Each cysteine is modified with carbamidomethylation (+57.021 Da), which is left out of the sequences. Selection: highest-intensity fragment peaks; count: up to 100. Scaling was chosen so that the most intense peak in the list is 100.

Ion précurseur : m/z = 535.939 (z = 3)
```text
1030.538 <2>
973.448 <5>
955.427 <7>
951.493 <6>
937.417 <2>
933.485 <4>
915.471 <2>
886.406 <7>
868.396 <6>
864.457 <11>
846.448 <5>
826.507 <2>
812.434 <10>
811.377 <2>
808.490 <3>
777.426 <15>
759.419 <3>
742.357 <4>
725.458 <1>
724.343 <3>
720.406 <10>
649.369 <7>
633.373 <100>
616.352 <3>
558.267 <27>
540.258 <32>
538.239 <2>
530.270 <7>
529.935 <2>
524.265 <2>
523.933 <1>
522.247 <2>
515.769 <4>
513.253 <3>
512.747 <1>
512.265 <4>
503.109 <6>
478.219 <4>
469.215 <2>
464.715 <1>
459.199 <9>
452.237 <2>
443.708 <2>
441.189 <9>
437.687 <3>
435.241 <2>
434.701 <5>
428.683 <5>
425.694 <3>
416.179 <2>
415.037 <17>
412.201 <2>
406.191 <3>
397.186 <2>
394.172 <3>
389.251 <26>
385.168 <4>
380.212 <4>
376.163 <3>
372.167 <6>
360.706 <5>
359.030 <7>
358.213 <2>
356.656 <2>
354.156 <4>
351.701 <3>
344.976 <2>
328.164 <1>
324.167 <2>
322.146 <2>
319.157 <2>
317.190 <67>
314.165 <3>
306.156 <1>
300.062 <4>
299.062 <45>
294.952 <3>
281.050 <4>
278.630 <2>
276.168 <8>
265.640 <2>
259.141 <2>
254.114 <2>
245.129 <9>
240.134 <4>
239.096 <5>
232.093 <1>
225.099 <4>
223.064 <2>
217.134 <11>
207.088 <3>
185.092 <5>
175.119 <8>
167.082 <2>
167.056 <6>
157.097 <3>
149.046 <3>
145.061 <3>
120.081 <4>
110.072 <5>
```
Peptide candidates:
1. FSHSVPSSGSPFITR (confidence 99%)
Modifications: none
Calculated mass: 1604.7947 Da
Matched intensity: 71%
Cleavages seen: 11 of 14
Protein match: Dystrobrevin alpha (DTNA, Q9Y4J8)
Residues: 350-364
Protein's organism: Homo sapiens
Neutral mass: 1604.795 Da
Residues the ladder does not order: F1-H3, P11-F12
Fragment ions:
110.072: Imm-H
120.081: Imm-F
145.061: internal-SG
157.097: internal-PS-CO
167.082: internal-PS-H2O
175.119: y1
185.092: internal-PS
207.088: internal-SH-H2O
217.134: internal-PF-CO
225.099: internal-SH
232.093: internal-SSG
245.129: internal-PF
259.141: y2-NH3
276.168: y2
306.156: internal-HSV-H2O
317.190: y5++
319.157: b6-H2O++
324.167: internal-HSV
328.164: b6++
351.701: y6-H2O++
354.156: b3-H2O
358.213: internal-PFI
360.706: y6++
372.167: b3
380.212: y7-H2O++
389.251: y3
406.191: b8-H2O++
416.179: internal-PSSGS
434.701: b9-H2O++
441.189: b4-H2O
443.708: b9++
459.199: b4
478.219: b10-H2O++
515.769: y10-H2O++
529.935: precursor-H2O+++
530.270: a5
540.258: b5-H2O
558.267: b5
616.352: y5-NH3
633.373: y5
720.406: y6
724.343: b7-H2O
742.357: b7
759.419: y7-H2O
777.426: y7
811.377: b8-H2O
846.448: y8-H2O
864.457: y8
868.396: b9-H2O
886.406: b9
933.485: y9-H2O
951.493: y9
955.427: b10-H2O
1030.538: y10-H2O

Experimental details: This one is from Homo sapiens. Peptide fragmentation: HCD.